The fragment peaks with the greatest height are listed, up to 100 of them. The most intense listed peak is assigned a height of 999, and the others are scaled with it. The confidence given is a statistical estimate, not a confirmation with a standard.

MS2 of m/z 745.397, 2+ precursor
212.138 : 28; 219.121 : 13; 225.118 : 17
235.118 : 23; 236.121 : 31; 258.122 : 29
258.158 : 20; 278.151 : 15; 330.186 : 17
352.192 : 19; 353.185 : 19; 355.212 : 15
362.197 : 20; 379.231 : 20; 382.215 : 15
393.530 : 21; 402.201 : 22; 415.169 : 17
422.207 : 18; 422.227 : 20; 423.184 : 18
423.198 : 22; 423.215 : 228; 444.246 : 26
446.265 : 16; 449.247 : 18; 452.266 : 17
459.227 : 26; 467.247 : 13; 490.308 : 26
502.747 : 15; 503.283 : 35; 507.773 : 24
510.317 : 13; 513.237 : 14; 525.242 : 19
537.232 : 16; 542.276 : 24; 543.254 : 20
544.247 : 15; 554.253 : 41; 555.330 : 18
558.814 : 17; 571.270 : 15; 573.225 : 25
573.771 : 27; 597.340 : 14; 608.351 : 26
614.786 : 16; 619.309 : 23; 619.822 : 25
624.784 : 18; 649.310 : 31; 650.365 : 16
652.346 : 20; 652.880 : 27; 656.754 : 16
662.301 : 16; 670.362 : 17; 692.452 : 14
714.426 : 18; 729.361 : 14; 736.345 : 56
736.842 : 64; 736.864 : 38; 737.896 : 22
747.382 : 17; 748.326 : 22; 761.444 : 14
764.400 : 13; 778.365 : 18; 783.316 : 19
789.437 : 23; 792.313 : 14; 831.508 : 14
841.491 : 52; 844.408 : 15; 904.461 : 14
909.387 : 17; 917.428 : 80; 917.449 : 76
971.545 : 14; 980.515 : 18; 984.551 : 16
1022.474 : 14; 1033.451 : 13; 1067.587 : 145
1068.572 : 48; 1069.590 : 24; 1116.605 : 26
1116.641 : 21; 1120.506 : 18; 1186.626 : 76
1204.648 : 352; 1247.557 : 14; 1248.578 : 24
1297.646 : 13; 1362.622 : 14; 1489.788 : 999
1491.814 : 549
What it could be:
* WVHPEQGVLTPAR (prob. 90%)
Calculated mass: 1488.7837 Da
Bond coverage: 3 of 12
Protein match: PAS-family GGDEF/EAL protein (CCNA_00692, A0A0H3C5D0)
Residues: 482-494
Organism: Caulobacter vibrioides
Fragment assignments:
258.158  a2
423.215  b3
649.310  b5
841.491  y8
1067.587  y10
1186.626  y11-H2O
1204.648  y11
1489.788  precursor

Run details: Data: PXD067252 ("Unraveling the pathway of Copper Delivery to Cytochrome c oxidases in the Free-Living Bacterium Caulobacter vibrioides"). Derived from Caulobacter vibrioides NA1000. Sample details: strain: NA1000; material: whole cells. The digesting enzyme was trypsin. Note that the instrument was timsTOF Pro.